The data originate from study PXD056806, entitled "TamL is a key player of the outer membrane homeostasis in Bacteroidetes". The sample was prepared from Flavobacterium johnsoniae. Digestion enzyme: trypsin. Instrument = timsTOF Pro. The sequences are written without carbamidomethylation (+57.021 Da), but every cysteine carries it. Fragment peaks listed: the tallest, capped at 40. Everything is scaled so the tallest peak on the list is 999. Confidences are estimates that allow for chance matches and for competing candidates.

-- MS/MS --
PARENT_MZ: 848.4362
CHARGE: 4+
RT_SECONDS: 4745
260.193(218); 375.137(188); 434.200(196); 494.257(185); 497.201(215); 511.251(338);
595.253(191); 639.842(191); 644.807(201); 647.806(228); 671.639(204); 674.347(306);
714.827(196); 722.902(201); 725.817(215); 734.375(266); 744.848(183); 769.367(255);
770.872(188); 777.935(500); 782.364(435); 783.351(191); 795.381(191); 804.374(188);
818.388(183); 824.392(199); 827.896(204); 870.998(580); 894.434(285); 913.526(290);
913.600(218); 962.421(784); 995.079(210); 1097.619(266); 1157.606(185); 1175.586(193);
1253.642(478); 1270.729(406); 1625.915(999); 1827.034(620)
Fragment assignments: y15 = 1625.92, b8 = 962.42, y14^2+ = 777.94, y11 = 1270.73, y17^2+ = 913.53, y2 = 260.19, b11^2+ = 644.81, b13^2+ = 783.35
Suggested sequence: NFDKDNIDVLNNYSIAGLNPDDIKDITILK
Confidence in the match: about even, 60%
Lower-ranked matches: none found